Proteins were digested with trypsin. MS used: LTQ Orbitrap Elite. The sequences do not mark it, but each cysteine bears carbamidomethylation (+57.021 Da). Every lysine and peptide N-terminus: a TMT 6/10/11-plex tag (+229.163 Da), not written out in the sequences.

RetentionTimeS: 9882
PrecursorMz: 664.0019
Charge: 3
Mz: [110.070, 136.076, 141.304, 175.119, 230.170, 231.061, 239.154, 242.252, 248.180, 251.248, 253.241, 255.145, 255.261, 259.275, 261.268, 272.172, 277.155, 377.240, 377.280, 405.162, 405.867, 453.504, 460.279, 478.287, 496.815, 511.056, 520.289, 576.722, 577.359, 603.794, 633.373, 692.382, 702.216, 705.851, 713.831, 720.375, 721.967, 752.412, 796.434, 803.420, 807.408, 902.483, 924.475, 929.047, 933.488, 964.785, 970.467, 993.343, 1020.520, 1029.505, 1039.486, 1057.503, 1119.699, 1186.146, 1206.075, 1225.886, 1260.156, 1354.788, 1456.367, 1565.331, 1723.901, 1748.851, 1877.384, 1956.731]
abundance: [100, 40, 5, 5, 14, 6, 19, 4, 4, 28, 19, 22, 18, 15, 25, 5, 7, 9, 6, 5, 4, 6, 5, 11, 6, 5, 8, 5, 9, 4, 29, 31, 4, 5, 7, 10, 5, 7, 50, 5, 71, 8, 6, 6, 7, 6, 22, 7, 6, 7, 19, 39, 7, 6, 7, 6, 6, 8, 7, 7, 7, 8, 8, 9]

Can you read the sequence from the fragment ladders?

With m/z 664.0019 and charge 3+, the precursor has a neutral mass of 1988.984 Da.

y ions read from the C-terminal end; the starting point is water plus a proton (19.018):
y1 175.119: +156.101 = R
y2 272.172: +97.053 = P
y4 520.289: +248.117 = a gap consistent with F + T
y5 633.373: +113.084 = L/I
y6 796.434: +163.061 = Y
y7 933.488: +137.054 = H
y8 1020.520: +87.032 = S
MH+ minus the last y ion: 969.47 = a gap, not read here

Here is the b series, read from the N-terminus and starting from a proton (1.007):
b1 377.240: +376.233 = F with the terminal +229.16
b2 478.287: +101.047 = T
b3 577.359: +99.072 = V
b4 692.382: +115.023 = D
b5 807.408: +115.026 = D
b6 970.467: +163.059 = Y
b7 1057.503: +87.036 = S

Sequence with mass gaps: FTVDDYSHYL[gap 248.117]PR. Leu and Ile weigh the same, so both are written L.

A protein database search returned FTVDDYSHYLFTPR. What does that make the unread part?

The gap of 248.117 is FT, calculated 248.116.
Peptide mass: 1988.984 Da (calculated).

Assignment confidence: high, 99%
Marked peaks: immonium H at 110.070 | b5 at 807.408 | y6 at 796.434 | immonium Y at 136.076 | b7 at 1057.503 | b4 at 692.382 | y5 at 633.373 | y2-NH3 at 255.145 | b6 at 970.467 | b7-H2O at 1039.486 | cleaved tag at 230.170 | b2 at 478.287 | b3 at 577.359 | b1 at 377.240 | y4 at 520.289 | a7 at 1029.505 | int. YL at 277.155 | y7 at 933.488 | y8 at 1020.520 | int. DD at 231.061 | y1 at 175.119 | y2 at 272.172 | b2-H2O at 460.279